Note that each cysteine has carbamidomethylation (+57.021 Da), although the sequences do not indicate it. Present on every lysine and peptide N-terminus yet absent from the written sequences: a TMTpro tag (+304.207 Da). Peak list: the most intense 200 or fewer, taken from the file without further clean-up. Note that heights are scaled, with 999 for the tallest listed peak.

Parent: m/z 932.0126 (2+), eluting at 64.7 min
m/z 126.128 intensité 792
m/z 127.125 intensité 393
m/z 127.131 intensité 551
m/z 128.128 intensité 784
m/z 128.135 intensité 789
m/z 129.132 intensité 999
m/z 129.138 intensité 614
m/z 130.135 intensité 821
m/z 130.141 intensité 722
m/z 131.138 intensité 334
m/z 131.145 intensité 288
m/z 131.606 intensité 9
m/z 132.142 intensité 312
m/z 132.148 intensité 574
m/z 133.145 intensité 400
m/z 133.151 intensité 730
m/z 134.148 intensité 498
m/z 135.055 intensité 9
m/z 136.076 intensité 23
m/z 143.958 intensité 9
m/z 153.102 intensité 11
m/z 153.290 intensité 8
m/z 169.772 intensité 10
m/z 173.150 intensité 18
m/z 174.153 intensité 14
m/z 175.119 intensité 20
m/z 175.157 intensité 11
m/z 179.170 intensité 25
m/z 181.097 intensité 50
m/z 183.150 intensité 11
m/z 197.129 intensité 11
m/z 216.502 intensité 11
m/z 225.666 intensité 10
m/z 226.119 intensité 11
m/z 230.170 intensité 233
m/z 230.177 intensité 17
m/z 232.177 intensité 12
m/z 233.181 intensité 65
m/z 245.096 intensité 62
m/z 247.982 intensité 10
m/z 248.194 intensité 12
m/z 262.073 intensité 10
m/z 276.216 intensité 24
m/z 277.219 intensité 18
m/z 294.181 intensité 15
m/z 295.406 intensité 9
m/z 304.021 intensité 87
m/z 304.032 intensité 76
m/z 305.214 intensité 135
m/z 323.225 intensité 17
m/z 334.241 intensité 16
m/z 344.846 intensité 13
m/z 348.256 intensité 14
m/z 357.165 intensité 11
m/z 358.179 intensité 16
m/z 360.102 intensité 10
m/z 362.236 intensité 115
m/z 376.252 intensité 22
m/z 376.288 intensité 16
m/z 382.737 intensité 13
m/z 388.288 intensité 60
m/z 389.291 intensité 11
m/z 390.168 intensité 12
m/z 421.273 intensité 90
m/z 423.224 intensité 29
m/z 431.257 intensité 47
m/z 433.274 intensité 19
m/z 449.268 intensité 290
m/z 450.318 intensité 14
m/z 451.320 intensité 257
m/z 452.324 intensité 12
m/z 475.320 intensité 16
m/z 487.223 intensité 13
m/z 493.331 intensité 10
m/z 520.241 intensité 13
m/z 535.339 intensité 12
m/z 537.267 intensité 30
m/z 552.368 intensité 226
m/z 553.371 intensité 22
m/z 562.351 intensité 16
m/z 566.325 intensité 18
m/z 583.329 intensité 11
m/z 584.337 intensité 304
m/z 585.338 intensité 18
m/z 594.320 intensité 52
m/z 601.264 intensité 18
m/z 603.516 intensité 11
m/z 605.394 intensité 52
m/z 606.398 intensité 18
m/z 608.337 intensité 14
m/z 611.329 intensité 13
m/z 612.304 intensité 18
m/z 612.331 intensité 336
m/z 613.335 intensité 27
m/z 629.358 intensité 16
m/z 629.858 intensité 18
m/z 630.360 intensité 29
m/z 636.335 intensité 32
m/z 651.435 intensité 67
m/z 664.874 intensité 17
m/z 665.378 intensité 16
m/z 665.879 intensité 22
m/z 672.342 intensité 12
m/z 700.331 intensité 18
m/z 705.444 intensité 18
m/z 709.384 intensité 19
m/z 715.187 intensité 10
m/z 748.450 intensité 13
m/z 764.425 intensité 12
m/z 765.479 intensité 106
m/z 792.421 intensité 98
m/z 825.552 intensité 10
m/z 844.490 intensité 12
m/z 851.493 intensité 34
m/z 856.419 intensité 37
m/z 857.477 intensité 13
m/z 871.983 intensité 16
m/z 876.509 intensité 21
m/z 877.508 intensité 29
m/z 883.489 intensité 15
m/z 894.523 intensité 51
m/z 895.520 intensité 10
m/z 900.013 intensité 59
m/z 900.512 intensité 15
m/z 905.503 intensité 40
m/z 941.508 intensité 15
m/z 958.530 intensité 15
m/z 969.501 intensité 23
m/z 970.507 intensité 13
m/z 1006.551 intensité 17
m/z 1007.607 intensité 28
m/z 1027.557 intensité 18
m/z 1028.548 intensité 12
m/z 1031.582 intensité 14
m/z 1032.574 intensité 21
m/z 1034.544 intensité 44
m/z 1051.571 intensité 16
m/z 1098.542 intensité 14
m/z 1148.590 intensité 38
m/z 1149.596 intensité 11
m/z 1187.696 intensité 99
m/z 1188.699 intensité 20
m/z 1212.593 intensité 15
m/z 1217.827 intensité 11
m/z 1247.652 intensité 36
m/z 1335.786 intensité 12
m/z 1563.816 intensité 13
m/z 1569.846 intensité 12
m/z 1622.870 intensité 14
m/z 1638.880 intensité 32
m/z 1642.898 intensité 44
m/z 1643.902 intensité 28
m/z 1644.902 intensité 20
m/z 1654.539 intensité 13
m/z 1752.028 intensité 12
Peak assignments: 129.132 -> reporter ion; 130.135 -> reporter ion; 126.128 -> reporter ion; 128.135 -> reporter ion; 128.128 -> reporter ion; 133.151 -> reporter ion; 130.141 -> reporter ion; 129.138 -> reporter ion; 132.148 -> reporter ion; 127.131 -> reporter ion; 134.148 -> reporter ion; 133.145 -> reporter ion; 127.125 -> reporter ion; 612.331 -> b3; 131.138 -> reporter ion; 132.142 -> reporter ion; 584.337 -> a3; 449.268 -> b2; 131.145 -> reporter ion; 451.320 -> y1; 552.368 -> y2; 305.214 -> tag ion; 362.236 -> b1; 765.479 -> y4; 1187.696 -> y8-CH4SO; 792.421 -> b5-CH4SO; 421.273 -> a2; 651.435 -> y3; 245.096 -> int PM[Oxidation]; 900.013 -> prec-CH4SO²⁺; 594.320 -> b3-H2O; 894.523 -> y5; 431.257 -> b2-H2O; 1034.544 -> b7-CH4SO; 905.503 -> b6-CH4SO; 1148.590 -> b8-CH4SO; 856.419 -> b5; 1247.652 -> b9-CH4SO; 1007.607 -> y6; 613.335 -> b3 M+1; 969.501 -> b6; 136.076 -> Y immonium; 553.371 -> y2 M+1; 876.509 -> y5-H2O; 1188.699 -> y8-CH4SO M+1; 709.384 -> b4; 585.338 -> a3 M+1; 700.331 -> int PM[Oxidation]IENV; 601.264 -> int PM[Oxidation]IEN; 358.179 -> int PM[Oxidation]I; 334.241 -> a1; 900.512 -> prec-CH4SO²⁺ M+1; 1212.593 -> b8; 941.508 -> a6; 1098.542 -> b7; 487.223 -> int PM[Oxidation]IE; 748.450 -> y4-NH3; 970.507 -> b6 M+1; 535.339 -> y2-NH3; 452.324 -> y1 M+1; 390.168 -> int M[Oxidation]IE; 1149.596 -> b8-CH4SO M+1; 895.520 -> y5 M+1
Possible sequences:
1) GSYPM[Oxidation]IENVTK (confidence 0.99)
Modified residues: oxidation on M5
Chemical formula: C70[13C]14H137N15[15N]4O25S
Precursor mass error: +0.1 ppm
Intensity explained: 86%
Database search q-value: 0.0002
Measured neutral mass: 1862.011 Da
Residues whose order the peaks leave open: none

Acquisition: This sample is of Rattus norvegicus origin. Sample details: strain: Wistar (RjHan:WI), male; material: liver; fraction: 1. Cleaved with trypsin. Acquisition: HCD on Q Exactive HF.